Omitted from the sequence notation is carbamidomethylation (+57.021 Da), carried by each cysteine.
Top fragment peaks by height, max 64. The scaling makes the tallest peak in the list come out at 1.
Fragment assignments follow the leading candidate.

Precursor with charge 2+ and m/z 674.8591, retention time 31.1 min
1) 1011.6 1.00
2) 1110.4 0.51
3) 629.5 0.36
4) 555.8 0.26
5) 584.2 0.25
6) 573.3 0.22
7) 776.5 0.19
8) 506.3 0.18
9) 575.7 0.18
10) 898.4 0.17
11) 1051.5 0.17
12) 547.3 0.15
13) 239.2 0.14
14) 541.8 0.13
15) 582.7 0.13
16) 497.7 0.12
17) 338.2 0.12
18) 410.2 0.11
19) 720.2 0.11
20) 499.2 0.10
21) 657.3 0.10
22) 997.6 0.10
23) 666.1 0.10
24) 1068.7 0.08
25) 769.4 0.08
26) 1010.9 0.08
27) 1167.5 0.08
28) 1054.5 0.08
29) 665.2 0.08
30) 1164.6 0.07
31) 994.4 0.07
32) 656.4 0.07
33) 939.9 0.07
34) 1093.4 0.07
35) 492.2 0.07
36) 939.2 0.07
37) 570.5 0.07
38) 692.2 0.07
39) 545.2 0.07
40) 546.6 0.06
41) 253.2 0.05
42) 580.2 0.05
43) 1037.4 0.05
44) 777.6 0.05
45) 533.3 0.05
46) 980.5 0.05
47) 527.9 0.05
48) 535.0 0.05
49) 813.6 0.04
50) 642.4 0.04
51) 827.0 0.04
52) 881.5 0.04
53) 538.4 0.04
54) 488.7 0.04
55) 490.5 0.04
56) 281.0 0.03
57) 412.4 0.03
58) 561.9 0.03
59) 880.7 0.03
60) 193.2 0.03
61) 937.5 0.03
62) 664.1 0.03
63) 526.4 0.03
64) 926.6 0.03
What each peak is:
239.2,y2+
338.2,y3+
580.2,y5+
937.5,y8+
1051.5,y9+
526.4,y9++
1164.6,y10+
582.7,y10++
412.4,b4+
769.4,b7+
898.4,b8+
1011.6,b9+
506.3,b9++
555.8,b10++
881.5,b8-NH3+
666.1,parent-H2O++
Possible sequences:
  LALNKNDEIVGY (high, 99%)
Mods: none
Monoisotopic mass: 1347.7034 Da
Mass error: +0.2 ppm
Share of listed intensity explained: 37%
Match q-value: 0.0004
Order taken from the database: L1-A2, K5-D7, G11-Y12

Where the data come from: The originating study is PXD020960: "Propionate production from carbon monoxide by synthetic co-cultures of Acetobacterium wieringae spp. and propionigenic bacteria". Organisms in this study: Acetobacterium wieringae and Anaerotignum neopropionicum DSM 3847. Sample details: strain: Acetobacterium wieringae strain JM + Anaerotignum neopropionicum DSM 3847; material: cell pellet; treatment: carbon monoxide with 20 mM acetate; medium: basal medium with 1 mM formate, 0.1 g/L yeast extract, 20 mM acetate, CO/N2/CO2 (50:30:20) headspace; time: day 15; extract: SDS lysate, in-gel trypsin digest; fraction: gel slice 3. Peptides were generated by digestion with trypsin. Recorded with CID fragmentation (instrument: LTQ Orbitrap). Low-resolution MS/MS; allow 0.5 m/z on fragment masses.